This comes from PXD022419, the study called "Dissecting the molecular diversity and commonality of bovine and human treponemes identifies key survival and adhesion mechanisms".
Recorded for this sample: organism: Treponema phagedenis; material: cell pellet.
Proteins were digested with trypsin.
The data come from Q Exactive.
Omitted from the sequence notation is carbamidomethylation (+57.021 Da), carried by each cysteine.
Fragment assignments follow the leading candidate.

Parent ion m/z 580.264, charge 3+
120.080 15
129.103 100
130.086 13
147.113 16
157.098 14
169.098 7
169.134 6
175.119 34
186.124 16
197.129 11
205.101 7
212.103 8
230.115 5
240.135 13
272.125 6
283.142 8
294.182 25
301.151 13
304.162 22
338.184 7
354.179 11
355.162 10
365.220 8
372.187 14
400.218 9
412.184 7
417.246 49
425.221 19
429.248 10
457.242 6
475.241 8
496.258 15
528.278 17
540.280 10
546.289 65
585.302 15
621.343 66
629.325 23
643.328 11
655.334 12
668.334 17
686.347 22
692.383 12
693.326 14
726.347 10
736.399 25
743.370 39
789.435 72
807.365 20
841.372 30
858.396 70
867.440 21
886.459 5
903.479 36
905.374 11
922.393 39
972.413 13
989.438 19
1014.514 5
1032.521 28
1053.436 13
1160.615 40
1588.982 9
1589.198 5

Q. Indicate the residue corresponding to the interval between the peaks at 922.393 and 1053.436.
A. The two peaks differ by 131.043; this matches methionine (M), residue mass 131.040.

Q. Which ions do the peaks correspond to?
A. b2-NH3 = 169.098, y1 = 175.119, b2 = 186.124, int. GAT-H2O = 212.103, int. GAT = 230.115, int. DGV = 272.125, b3-H2O = 283.142, b3 = 301.151, y2 = 304.162, y3-NH3 = 400.218, y3 = 417.246, a5 = 429.248, b5 = 457.242, y4-H2O = 528.278, y4 = 546.289, b7 = 585.302, y5-CH4SO = 629.325, b8-H2O = 668.334, b8 = 686.347, y5 = 693.326, y6-CH4SO = 743.370, y6 = 807.365, y7-CH4SO = 858.396, y7-NH3 = 905.374, y7 = 922.393, y8-CH4SO = 989.438, y8 = 1053.436

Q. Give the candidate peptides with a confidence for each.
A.
#1 GKDGVGATMDNM[+15.9949]ELER (0.99)
Looks chimeric with: KENPAPVMFK [z=2] - y1 = 147.113, y2 = 294.182, b3 = 372.187, y3 = 425.221, b5 = 540.280, y5 = 621.343, y6 = 692.383, b7 = 736.399, y7 = 789.435, b8 = 867.440, y8 = 903.479, b9 = 1014.514, y9 = 1032.521